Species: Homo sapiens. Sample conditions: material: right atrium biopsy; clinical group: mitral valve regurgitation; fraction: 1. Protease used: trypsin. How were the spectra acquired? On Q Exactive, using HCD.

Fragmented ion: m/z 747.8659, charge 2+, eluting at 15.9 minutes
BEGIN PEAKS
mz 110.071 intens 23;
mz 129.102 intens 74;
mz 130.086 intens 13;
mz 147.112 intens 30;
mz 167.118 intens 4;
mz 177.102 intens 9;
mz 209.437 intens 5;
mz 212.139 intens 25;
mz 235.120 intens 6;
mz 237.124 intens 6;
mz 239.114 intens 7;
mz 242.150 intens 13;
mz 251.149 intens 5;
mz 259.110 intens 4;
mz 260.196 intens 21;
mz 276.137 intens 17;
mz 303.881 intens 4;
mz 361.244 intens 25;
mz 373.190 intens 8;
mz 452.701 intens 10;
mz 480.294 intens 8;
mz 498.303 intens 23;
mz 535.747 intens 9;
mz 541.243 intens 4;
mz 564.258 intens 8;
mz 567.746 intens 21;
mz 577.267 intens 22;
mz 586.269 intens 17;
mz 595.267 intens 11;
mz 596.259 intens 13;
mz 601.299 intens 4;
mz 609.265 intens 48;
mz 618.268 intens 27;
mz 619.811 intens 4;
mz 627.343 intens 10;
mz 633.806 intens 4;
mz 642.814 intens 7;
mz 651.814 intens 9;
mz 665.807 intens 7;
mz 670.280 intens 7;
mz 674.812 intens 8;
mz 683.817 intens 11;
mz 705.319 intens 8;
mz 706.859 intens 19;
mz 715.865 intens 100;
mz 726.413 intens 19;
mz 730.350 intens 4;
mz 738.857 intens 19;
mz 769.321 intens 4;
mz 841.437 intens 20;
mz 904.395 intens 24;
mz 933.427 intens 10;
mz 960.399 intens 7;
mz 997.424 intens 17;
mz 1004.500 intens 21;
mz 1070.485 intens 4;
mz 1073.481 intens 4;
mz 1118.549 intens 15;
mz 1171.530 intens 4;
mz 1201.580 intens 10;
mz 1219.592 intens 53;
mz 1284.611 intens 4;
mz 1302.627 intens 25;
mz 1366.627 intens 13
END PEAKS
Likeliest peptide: KM[+15.9949]TNYDVEHTIK [confident, 99%]
Modifications: oxidation on M2 | Chemical formula: C64H103N17O22S | Theoretical neutral mass: 1493.7184 Da | Error: -0.8 ppm | Share of listed intensity explained: 76% | Cleavages seen: 11 of 11 | Source protein: Annexin A6 (ANXA6, P08133) | Protein positions: 568-579 | Measured neutral mass: 1493.717 Da | Termini: one end was not made by the enzyme | Stretches of unproven order: none
Peak identities: 110.071 imm. H | 129.102 y1-18 | 130.086 y1-17 | 147.112 y1 | 212.139 b2-64 | 239.114 int. HT | 259.110 b2-17 | 260.196 y2 | 276.137 b2 | 361.244 y3 | 480.294 y4-18 | 498.303 y4 | 567.746 b9(2+) | 601.299 y10-18(2+) | 609.265 b10-18(2+) | 618.268 b10(2+) | 627.343 y5 | 651.814 y11-64(2+) | 665.807 b11-18(2+) | 674.812 b11(2+) | 683.817 y11(2+) | 705.319 b6-64 | 715.865 parent-64(2+) | 726.413 y6 | 738.857 parent-18(2+) | 769.321 b6 | 841.437 y7 | 933.427 b8-64 | 997.424 b8 | 1004.500 y8 | 1070.485 b9-64 | 1118.549 y9 | 1171.530 b10-64 | 1201.580 y10-18 | 1219.592 y10 | 1284.611 b11-64 | 1302.627 y11-64 | 1366.627 y11